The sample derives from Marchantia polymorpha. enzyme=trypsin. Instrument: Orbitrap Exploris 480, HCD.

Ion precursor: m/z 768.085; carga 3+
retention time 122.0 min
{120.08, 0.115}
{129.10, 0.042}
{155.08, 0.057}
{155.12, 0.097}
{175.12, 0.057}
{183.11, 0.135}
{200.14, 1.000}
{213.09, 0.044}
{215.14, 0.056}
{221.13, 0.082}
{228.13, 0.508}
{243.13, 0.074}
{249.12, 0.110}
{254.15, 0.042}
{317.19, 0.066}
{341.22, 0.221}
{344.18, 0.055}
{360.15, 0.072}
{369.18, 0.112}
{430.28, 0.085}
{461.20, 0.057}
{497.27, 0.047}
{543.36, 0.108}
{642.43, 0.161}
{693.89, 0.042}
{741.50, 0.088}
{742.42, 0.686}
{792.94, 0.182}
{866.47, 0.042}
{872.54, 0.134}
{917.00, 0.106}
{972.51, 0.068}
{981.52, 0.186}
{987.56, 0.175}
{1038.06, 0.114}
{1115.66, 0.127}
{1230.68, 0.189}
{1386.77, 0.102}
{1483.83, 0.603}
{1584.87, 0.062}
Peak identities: F immonium 120.08, PG internal 155.08, y1 175.12, a2 200.14, IE-CO internal 215.14, TF-CO internal 221.13, b2 228.13, IE internal 243.13, TF internal 249.12, PGV internal 254.15, y3 317.19, b3 341.22, IET internal 344.18, PGVD internal 369.18, y4 430.28, PGVDK internal 497.27, y5 543.36, y6 642.43, y13++ 693.89, y7 741.50, y14++ 742.42, y15++ 792.94, y16++ 866.47, y8 872.54, y17++ 917.00, y18-H2O++ 972.51, y18++ 981.52, y9 987.56, y19++ 1038.06, y10 1115.66, y11 1230.68, y13 1386.77, y14 1483.83, y15 1584.87
Candidate peptides:
- NLIETFTPGVDKDMVVLLAAR (confident, 99%)
Mods: none; Calculated mass: 2301.2403 Da; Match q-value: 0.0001; Measured neutral mass: 2301.233 Da; Order taken from the database: N1-L2, G9-V10